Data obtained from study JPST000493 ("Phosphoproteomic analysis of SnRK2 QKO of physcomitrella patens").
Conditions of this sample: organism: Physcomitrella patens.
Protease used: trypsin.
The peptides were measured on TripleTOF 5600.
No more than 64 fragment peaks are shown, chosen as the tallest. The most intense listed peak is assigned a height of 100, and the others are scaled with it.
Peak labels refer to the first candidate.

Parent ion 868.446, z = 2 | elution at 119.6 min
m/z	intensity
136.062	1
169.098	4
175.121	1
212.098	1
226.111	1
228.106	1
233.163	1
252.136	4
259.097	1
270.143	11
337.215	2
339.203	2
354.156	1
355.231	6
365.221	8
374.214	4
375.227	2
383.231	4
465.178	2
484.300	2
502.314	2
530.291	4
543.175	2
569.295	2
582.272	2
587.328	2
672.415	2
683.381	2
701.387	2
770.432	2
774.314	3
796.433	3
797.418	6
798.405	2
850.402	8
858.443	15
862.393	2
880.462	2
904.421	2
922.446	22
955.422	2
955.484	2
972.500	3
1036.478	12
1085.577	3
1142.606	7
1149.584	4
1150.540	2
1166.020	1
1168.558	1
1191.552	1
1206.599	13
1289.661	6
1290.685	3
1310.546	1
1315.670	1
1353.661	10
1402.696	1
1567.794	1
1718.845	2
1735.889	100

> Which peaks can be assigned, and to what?
b2	169.10
y1	175.12
b3-H2O	252.14
b3	270.14
b4-H2O	365.22
b4	383.23
b5	530.29
b6	587.33
b8-H2O	796.43
b8-NH3	797.42
y8-CH4SO	858.44
y8-H2O	904.42
y8	922.45
y9	1036.48
y10-CH4SO	1085.58
y10	1149.58
y11	1206.60
y12-CH4SO	1289.66
b13	1315.67
y12	1353.66
y14	1567.79
precursor	1735.89

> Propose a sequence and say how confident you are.
PATIFGLNPGEAFM(ox)VR
Est. probability: 0.95

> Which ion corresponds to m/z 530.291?
The signal at m/z 530.291 is annotated b5: the first 5 residues (PATIF), charge 1+.

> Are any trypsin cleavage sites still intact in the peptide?
No.

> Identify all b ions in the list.
b2, b3, b4, b5, b6 and b13.

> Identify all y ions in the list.
y1, y8, y9, y10, y11, y12 and y14.